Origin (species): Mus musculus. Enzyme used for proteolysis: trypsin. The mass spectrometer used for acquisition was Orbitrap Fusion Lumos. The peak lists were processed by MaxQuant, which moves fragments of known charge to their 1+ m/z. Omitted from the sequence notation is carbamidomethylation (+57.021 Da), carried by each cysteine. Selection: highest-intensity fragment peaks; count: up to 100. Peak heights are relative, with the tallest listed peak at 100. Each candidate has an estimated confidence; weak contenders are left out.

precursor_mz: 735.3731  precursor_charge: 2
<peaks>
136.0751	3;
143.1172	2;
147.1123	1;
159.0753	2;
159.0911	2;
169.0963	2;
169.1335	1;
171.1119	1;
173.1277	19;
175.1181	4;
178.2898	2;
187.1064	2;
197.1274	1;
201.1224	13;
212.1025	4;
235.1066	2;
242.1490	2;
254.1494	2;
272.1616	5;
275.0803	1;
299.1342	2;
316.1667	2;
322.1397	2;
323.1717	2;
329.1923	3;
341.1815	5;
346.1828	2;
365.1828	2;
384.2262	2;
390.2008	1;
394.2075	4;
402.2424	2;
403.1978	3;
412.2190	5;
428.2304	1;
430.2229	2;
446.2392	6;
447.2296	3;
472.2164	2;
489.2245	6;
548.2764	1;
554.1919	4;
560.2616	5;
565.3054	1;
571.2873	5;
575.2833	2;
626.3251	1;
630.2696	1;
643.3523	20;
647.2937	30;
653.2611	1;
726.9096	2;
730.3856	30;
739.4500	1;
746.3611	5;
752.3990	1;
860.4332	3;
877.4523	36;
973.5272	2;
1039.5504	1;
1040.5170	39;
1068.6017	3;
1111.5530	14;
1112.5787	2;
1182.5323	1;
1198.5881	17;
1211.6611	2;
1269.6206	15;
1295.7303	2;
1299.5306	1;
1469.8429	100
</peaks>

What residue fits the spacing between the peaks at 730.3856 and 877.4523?
Observed 147.0667, residue mass 147.0684, matched to phenylalanine (F).

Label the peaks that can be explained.
| m/z | ion |
|---|---|
| 175.1181 | y1 |
| 346.1828 | y3 |
| 447.2296 | y4 |
| 643.3523 | y6 |
| 730.3856 | y7 |
| 877.4523 | y8 |
| 1040.5170 | y9 |
| 1111.5530 | y10 |
| 1198.5881 | y11 |
| 1269.6206 | y12 |
| 201.1224 | b2 |
| 272.1616 | b3 |
| 430.2229 | b5 |
| 626.3251 | y6-NH3 |
| 860.4332 | y8-NH3 |
| 254.1494 | b3-H2O |
| 341.1815 | b4-H2O |
| 412.2190 | b5-H2O |
| 575.2833 | b6-H2O |
| 173.1277 | a2 |
| 159.0753 | AS internal |
| 169.1335 | PV-CO internal |
| 197.1274 | PV internal |
| 235.1066 | AY internal |
| 322.1397 | SAY internal |
| 136.0751 | Imm-Y |

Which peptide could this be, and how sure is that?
{"SIASAYFSPVTGNR": "99%"}

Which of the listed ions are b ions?
b2, b3 and b5.

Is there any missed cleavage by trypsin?
No site was missed.

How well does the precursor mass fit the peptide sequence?
m/z (calc) = 735.3728; error = +0.4 ppm.